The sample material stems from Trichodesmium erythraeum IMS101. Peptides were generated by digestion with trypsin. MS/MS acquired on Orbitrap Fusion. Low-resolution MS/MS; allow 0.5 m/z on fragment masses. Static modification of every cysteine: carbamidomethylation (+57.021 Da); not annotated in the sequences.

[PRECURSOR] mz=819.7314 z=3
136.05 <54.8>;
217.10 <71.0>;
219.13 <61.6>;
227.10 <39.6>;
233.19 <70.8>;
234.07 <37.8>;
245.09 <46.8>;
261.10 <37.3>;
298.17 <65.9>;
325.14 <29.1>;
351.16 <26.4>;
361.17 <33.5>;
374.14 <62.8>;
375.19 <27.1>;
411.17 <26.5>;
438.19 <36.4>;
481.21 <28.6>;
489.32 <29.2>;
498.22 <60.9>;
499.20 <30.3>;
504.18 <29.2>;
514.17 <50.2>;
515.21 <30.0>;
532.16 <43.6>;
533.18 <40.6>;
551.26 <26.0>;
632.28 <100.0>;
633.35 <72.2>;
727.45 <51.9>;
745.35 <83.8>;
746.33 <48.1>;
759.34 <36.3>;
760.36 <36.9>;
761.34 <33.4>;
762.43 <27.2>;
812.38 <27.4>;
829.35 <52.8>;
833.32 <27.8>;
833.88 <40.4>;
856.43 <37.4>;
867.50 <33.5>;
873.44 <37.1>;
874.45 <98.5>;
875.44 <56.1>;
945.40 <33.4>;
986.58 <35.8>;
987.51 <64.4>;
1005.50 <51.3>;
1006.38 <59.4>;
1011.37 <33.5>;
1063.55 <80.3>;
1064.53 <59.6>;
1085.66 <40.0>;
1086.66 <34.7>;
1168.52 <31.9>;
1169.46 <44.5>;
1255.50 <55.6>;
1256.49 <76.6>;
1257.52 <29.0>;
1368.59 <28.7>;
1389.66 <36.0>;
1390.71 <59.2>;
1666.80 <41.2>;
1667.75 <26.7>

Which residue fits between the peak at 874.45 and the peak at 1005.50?
It works out to 131.05, which fits methionine (M) (residue mass 131.04).

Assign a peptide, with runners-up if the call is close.
  IFPFESAPEALSYMEIGSHFGK	0.99

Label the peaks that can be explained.
y(3) 351.16 | y(6) 632.28 | y(7) 745.35 | y(8) 874.45 | y(9) 1005.50 | y(10) 1168.52 | y(11) 1255.50 | y(12) 1368.59 | y(15) 2+ 833.88 | b(2) 261.10 | a(2) 233.19 | imm. Y 136.05 | y(7) M+1 746.33 | y(8) M+1 875.44

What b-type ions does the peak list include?
b2.

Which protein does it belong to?
Alcohol dehydrogenase, zinc-binding (Tery_0561, Q118R5), residues 306 to 327.

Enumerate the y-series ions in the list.
y3, y6, y7, y8, y9, y10, y11, y12 and y15.